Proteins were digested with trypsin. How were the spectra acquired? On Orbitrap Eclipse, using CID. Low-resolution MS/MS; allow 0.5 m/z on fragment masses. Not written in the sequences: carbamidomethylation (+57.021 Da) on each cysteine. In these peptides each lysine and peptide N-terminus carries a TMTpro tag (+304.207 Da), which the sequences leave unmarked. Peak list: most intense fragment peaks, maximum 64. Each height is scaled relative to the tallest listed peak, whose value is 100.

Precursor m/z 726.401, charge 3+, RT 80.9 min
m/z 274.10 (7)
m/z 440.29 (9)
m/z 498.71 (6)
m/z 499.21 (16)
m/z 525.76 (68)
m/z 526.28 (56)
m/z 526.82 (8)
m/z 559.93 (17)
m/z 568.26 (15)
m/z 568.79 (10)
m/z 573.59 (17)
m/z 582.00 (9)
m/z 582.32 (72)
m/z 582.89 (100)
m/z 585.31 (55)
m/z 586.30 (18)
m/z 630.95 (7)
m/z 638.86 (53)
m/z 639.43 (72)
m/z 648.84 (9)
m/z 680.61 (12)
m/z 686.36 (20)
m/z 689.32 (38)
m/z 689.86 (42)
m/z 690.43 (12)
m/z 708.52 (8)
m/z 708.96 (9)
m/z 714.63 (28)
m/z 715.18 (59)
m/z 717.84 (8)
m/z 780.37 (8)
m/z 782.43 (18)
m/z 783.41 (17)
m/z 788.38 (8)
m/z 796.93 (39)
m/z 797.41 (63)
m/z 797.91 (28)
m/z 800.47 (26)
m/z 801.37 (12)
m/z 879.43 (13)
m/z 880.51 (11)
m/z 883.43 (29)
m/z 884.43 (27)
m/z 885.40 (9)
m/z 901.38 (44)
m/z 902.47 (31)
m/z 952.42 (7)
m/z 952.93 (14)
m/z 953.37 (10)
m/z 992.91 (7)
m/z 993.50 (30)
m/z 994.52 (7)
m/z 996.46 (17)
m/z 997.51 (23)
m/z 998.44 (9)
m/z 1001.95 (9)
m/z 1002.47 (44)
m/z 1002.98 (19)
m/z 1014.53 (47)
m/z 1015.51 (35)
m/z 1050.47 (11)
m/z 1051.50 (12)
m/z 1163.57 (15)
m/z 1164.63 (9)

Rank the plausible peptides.
1. AAEFGVNGIITNTPDVVR	0.99

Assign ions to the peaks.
[(274.10, "y2"), (585.31, "y5"), (686.36, "y6"), (800.47, "y7"), (1014.53, "y9"), (780.37, "b5"), (879.43, "b6"), (993.50, "b7"), (1050.47, "b8"), (1163.57, "b9"), (582.32, "b9^2+"), (638.86, "b10^2+"), (689.86, "b11^2+"), (797.41, "b13^2+"), (952.42, "b16^2+"), (1002.47, "b17^2+"), (568.26, "y5-17"), (782.43, "y7-18"), (883.43, "y8-18"), (997.51, "y9-17"), (498.71, "y9-18^2+"), (992.91, "b17-18^2+"), (901.38, "y8 or y17^2+"), (586.30, "y5 M+1"), (994.52, "b7 M+1"), (998.44, "y9-17 M+1"), (1015.51, "y9 M+1"), (1164.63, "b9 M+1")]